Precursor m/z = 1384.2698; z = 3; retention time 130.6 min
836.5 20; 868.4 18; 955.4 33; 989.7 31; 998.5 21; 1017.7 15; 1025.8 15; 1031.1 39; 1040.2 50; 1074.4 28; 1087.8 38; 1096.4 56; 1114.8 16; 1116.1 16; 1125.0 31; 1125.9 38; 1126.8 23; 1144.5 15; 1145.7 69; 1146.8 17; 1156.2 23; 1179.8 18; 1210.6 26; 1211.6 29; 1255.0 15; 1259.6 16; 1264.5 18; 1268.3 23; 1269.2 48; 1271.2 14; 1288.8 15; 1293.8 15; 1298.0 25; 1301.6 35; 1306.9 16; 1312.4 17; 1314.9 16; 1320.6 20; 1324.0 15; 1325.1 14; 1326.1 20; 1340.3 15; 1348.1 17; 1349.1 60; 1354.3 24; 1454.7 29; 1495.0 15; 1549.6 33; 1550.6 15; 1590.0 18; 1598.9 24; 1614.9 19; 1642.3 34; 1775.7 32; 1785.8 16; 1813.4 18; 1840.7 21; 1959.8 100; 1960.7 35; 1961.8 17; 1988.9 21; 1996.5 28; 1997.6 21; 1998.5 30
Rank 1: [TMTpro]-FEASESPC[Carbamidomethyl]LEC[Carbamidomethyl]PEHTLPSPEGATSC[Carbamidomethyl]EC[Carbamidomethyl]EEGFFR
Probability: 0.99
Mods: a TMTpro tag on the N-terminus, carbamidomethylation on C8, carbamidomethylation on C11, carbamidomethylation on C25 and carbamidomethylation on C27
Elemental formula: C169[13C]7H261N43[15N]2O63S4
Monoisotopic mass: 4149.7661 Da
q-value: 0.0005
Organism: Homo sapiens
Peak assignments: y17 = 1959.8, y23++ = 1349.1, b16++ = 1096.4, b15++ = 1040.2, y22++ = 1269.2, y19++ = 1087.8, b20++ = 1301.6, y17 13C = 1960.7, y28++ = 1642.3, y13 = 1549.6, b6 = 955.4, y15 = 1775.7, b14++ = 989.7, y21-H2O++ = 1211.6, b10 = 1454.7, y27++ = 1598.9, y20++ = 1156.2, b13 = 1840.7, b32++ = 1988.9, y10 = 1320.6, b29++ = 1813.4, b5 = 868.4, y31++ = 1785.8, y13 13C = 1550.6

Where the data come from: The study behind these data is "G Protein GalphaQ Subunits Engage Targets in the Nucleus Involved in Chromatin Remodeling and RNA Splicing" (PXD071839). Material from Homo sapiens was analysed. Biotin labeling (500 µM, 1 h), streptavidin pulldown, on-bead trypsin digestion, TMT10plex labeling, high-pH reversed-phase fractionation into 8 fractions; nano-LC C18 on Orbitrap Fusion with multinotch SPS-MS3; Proteome Discoverer 2.4. Proteolysis was carried out with trypsin. Tandem mass spectra were obtained on Orbitrap Fusion by means of CID fragmentation. Expect fragment mass errors of up to 0.5 m/z.